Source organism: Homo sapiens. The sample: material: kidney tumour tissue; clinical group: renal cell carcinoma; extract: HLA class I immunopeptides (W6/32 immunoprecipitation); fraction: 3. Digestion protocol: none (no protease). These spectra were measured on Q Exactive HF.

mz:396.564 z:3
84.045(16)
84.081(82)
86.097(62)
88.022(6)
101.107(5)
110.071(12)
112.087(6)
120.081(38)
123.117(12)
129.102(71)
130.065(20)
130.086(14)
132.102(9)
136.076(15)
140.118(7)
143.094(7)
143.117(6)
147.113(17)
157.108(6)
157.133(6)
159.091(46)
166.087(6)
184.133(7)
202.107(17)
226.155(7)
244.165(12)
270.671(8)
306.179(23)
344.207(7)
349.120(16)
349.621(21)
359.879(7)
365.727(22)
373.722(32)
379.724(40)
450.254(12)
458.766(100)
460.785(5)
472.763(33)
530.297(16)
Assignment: RINRFAWPK
Assignment confidence: secure
Calculated monoisotopic mass: 1186.6723 Da; Explained intensity: 53%; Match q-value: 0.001; Neutral mass: 1186.670 Da; Order not fixed by the main ion series: R1-R4
Fragment annotation:
84.045(16) ?
84.081(82) K-NH3 immonium
86.097(62) L/I immonium
88.022(6) ?
101.107(5) K immonium
110.071(12) ?
112.087(6) R-NH3 immonium
120.081(38) F immonium
123.117(12) ?
129.102(71) y1-H2O
130.065(20) ?
130.086(14) y1-NH3
132.102(9) ?
136.076(15) ?
140.118(7) ?
143.094(7) ?
143.117(6) ?
147.113(17) y1
157.108(6) ?
157.133(6) ?
159.091(46) W immonium
166.087(6) ?
184.133(7) ?
202.107(17) ?
226.155(7) y2-H2O
244.165(12) y2
270.671(8) b4++
306.179(23) ?
344.207(7) b5++
349.120(16) ?
349.621(21) ?
359.879(7) ?
365.727(22) ?
373.722(32) ?
379.724(40) b6++
450.254(12) ?
458.766(100) ?
460.785(5) ?
472.763(33) b7++
530.297(16) ?